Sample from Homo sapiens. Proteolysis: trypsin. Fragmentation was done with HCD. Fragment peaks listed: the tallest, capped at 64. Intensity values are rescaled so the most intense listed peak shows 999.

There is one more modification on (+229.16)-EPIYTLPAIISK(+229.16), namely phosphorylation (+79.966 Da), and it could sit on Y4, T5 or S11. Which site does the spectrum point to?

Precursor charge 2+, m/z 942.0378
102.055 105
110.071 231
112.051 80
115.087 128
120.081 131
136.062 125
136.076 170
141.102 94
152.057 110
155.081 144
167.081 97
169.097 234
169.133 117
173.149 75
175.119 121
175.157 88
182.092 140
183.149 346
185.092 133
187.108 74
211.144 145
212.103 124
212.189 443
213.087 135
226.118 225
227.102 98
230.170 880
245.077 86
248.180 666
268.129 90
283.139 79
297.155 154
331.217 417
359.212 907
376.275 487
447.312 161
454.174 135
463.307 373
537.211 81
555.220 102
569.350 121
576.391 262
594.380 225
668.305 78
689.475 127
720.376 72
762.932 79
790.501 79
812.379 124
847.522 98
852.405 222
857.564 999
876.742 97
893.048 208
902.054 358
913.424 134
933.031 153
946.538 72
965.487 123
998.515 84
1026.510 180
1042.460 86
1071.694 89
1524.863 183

The site is Y4, and the peptide is written (+229.16)-EPIY(+79.97)TLPAIISK(+229.16). On the basis of b4 at 812.379 and y8 at 1071.694, the site that fits is Y4, not T5. Y4 accounts for y2 at 463.307, y3 at 576.391 and y6 at 857.564, which S11 cannot do.

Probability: 99%
Peaks accounted for: immonium E at 102.055; immonium Y at 136.076; intact tag at 230.170; a1 at 331.217; b1 at 359.212; y1 at 376.275; int(PIY(+79.97)) at 454.174; y2 at 463.307; int(PIY(+79.97)T) at 555.220; b3 at 569.350; y3 at 576.391; int(PIY(+79.97)TL) at 668.305; y4 at 689.475; y11^2 at 762.932; b4 at 812.379; y6 at 857.564; precursor-H3PO4^2 at 893.048; b5 at 913.424; precursor-H2O^2 at 933.031; a6 at 998.515; b6 at 1026.510; y8 at 1071.694; y11 at 1524.863